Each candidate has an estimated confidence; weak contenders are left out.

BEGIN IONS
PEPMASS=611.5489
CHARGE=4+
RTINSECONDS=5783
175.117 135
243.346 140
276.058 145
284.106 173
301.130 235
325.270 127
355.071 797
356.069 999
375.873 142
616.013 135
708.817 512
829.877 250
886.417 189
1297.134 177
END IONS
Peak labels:
b(2): 301.13
b(11)(2+): 708.82
b(13)(2+): 829.88
b(14)(2+): 886.42
Peptide call: YHEVELC[+57.0215]DRDVIEIVHFVGGG
Match confidence: weak
Neutral mass: 2442.166 Da

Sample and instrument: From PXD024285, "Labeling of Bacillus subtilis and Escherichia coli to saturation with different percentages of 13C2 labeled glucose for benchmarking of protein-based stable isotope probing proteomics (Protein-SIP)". Species in the dataset: Escherichia coli and Bacillus subtilis subsp. subtilis 6051-HGW. Conditions of this sample: strain: ATCC 6051; material: cells; medium: Bacillus minimal medium with glucose; treatment: glucose-2-13C labeling; dose: 0% 13C2 glucose (natural abundance). Peptides were generated by digestion with trypsin. MS/MS on Q Exactive Plus, fragmentation by HCD.